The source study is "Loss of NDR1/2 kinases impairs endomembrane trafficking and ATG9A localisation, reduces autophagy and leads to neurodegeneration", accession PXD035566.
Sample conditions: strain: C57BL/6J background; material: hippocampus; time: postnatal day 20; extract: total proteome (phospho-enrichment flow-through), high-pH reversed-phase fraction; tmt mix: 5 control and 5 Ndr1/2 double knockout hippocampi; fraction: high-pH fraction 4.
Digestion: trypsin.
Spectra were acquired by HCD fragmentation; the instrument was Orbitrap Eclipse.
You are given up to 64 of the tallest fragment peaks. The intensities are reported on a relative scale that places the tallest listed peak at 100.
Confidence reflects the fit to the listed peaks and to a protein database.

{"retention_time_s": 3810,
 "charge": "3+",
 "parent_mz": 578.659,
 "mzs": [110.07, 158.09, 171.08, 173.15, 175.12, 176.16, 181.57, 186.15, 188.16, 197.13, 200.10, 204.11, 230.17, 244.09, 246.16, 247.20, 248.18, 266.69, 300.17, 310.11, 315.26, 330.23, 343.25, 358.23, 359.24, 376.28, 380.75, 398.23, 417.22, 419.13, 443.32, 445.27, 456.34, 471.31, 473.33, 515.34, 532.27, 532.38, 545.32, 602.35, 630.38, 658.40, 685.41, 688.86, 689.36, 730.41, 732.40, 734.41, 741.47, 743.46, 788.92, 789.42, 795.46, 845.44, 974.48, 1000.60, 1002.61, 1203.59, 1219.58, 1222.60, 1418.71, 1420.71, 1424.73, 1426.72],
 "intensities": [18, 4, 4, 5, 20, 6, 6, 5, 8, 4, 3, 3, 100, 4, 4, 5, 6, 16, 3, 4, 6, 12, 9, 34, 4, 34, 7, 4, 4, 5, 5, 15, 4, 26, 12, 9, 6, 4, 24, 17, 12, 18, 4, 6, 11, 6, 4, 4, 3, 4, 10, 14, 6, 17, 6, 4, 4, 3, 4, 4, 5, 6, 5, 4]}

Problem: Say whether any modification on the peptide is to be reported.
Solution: Yes, the peptide bears a TMT 6/10/11-plex tag on the N-terminus and a TMT 6/10/11-plex tag on K10.

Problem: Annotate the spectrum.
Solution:
y1 376.28
y2 532.38
y2++ 266.69
y4++ 380.75
y5++ 445.27
b1 358.23
b2 471.31
b3 602.35
b4 730.41
b5 845.44
b6 974.48
y3-NH3 630.38
y4-NH3 743.46
a1 330.23
a2 443.32
cleaved tag 230.17

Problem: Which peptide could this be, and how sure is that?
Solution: [TMT6plex]-QLMQDELDRK[TMT6plex]
Probability correct: 99%
Alternatives: none in contention

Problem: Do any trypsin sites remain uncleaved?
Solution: Yes, 1: after R9.

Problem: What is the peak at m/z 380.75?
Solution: The peak at m/z 380.75 is the ion y4++, which here means the last 4 residues (LDRK), charge 2+.

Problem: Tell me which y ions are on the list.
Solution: y1, y2, y4 and y5.

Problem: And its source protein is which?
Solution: Unconventional myosin-Va (Myo5a, Q99104), residues 1170 to 1179.